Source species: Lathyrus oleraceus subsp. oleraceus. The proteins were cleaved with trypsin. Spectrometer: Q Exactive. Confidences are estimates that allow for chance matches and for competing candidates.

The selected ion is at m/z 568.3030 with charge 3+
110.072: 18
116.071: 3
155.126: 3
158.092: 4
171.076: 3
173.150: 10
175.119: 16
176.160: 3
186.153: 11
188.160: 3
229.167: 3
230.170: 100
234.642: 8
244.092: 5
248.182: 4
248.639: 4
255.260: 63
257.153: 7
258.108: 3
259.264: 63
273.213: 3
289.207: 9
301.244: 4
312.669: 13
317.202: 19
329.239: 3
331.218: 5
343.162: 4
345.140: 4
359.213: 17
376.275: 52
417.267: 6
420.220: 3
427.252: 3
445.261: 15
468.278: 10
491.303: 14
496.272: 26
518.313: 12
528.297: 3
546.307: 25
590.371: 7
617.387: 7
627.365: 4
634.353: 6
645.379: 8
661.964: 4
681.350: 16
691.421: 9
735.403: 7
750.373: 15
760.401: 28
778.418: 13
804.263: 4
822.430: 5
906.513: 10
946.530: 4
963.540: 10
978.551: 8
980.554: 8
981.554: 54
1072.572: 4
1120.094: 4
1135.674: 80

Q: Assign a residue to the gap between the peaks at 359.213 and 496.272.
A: The difference is 137.059, which corresponds to histidine (H), residue mass 137.059.

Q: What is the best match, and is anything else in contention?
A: [+229.1629]-EHQGSLSTSSSVVR
Match confidence: 99%

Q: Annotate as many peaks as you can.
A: immonium H 110.072; y1-17 158.092; y1 175.119; tag ion 230.170; b2^2+ 248.639; b3^2+ 312.669; a1 331.218; b1 359.213; a2 468.278; b2 496.272; y6 634.353; b4 681.350; y7 735.403; b5-18 750.373; y8 822.430